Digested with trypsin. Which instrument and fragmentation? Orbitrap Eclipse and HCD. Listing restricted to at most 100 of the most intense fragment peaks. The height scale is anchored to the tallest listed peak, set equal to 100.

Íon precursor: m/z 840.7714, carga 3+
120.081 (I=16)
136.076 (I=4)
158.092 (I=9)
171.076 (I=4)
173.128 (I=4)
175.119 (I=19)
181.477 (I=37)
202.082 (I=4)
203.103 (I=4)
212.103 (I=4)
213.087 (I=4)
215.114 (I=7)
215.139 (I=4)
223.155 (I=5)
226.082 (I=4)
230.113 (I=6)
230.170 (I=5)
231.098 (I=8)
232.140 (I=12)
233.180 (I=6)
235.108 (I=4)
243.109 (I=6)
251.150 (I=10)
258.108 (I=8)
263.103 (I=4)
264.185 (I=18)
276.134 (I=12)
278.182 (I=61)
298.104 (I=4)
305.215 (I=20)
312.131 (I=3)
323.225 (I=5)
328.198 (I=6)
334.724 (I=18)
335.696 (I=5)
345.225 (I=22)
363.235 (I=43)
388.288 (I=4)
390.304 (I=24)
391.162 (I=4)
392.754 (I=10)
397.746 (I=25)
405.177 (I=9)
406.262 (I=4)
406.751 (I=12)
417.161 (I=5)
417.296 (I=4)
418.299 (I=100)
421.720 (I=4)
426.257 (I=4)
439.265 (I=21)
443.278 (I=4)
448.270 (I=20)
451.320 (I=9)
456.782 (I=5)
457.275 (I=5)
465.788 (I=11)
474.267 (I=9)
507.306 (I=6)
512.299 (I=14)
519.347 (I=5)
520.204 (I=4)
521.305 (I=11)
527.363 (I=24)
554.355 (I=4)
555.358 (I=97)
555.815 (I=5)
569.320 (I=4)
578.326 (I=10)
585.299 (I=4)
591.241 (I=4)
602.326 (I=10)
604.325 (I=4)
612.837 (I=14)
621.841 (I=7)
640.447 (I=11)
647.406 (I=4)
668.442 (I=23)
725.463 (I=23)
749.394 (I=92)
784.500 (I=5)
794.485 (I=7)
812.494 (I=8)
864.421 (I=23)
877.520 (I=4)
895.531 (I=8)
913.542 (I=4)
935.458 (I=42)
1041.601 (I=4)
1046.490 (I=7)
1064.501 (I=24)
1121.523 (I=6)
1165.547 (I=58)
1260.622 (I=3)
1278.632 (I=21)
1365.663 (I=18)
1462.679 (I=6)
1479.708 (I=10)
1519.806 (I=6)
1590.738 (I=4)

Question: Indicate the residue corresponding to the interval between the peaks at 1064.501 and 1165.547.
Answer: A residue mass of 101.048, that of threonine (T), matches the observed gap of 101.046.

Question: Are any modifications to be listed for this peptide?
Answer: The answer is yes: a TMTpro tag on the N-terminus.

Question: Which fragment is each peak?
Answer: 418.299 (b1), 555.358 (b2), 749.394 (y6), 278.182 (b2++), 1165.547 (y10), 363.235 (b4++), 935.458 (y8), 397.746 (b5-H2O++), 527.363 (a2), 390.304 (a1), 1064.501 (y9), 864.421 (y7), 668.442 (b3), 725.463 (b4), 345.225 (y3), 1278.632 (y11), 448.270 (b6-H2O++), 305.215 (cleaved tag), 175.119 (y1), 334.724 (b3++), 1365.663 (y12), 120.081 (imm F), 612.837 (b9-H2O++), 512.299 (b7-H2O++), 406.751 (b5++), 232.140 (y2), 276.134 (internal FQ), 640.447 (a3), 521.305 (b7++), 1479.708 (y13), 602.326 (y5), 578.326 (b8++), 251.150 (internal HL), 158.092 (y1-NH3), 474.267 (y4), 405.177 (internal FQE), 895.531 (b6-H2O), 231.098 (internal TE), 812.494 (b5), 258.108 (internal QE), 1046.490 (y9-H2O), 621.841 (b9++), 794.485 (b5-H2O), 215.114 (y2-NH3), 230.113 (internal TQ), 1462.679 (y13-NH3), 328.198 (y3-NH3), 243.109 (internal QN), 223.155 (internal HL-CO), 417.161 (internal TEAD), 457.275 (b6++), 784.500 (a5), 213.087 (internal TE-H2O), 569.320 (b8-H2O++), 913.542 (b6), 235.108 (internal DF-CO), 520.204 (internal DFQE), 212.103 (internal TQ-H2O), 203.103 (internal TE-CO), 215.139 (internal LT), 263.103 (internal DF), 202.082 (internal NS), 1590.738 (y14-NH3), 1041.601 (b7), 391.162 (internal DFQ), 585.299 (y5-NH3), 1260.622 (y11-H2O)

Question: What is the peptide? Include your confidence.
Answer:
#1 [TMTpro]-LHLGSTQNSLTEADFQELGR | 0.99

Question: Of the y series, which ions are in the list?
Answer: y1, y2, y3, y4, y5, y6, y7, y8, y9, y10, y11, y12 and y13.